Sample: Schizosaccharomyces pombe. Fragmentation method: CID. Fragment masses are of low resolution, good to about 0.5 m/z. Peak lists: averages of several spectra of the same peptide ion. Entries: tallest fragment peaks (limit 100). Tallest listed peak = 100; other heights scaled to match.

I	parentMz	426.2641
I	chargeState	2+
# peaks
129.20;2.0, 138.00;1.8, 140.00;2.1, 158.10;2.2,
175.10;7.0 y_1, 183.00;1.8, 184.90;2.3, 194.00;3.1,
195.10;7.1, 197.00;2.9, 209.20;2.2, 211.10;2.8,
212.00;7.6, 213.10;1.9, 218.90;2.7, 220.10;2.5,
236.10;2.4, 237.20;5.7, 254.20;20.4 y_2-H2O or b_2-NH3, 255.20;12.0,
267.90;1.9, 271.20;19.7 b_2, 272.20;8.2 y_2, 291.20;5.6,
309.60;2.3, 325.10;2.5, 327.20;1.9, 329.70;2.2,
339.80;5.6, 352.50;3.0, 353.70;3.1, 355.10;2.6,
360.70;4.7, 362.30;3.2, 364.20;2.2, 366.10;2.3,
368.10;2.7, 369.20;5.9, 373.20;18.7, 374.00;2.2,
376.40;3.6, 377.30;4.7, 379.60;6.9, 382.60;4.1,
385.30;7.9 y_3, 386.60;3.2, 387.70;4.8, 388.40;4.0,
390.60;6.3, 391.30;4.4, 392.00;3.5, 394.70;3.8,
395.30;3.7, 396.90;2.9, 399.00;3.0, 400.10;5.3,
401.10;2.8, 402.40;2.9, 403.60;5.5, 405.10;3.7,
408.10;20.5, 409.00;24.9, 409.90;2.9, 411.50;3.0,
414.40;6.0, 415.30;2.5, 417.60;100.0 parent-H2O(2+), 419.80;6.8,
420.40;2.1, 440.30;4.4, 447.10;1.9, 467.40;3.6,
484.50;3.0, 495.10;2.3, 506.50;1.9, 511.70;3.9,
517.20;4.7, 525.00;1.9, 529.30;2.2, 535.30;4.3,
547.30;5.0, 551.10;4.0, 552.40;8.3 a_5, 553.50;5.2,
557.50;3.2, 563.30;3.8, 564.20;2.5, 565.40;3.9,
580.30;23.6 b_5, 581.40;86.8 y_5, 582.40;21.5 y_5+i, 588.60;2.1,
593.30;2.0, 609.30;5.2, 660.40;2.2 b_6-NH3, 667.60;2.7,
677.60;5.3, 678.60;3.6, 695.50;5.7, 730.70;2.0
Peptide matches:
- NRPVLPR (0.99)
Formula: C37H66N14O9
Intensity explained: 45%
Bonds covered: 4 of 6
Source protein: Probable nucleolar GTP-binding protein 1 (nog1, O94659)
Position in protein: 508-514
Species: Schizosaccharomyces pombe
Order not fixed by the main ion series: N1-R2, P3-V4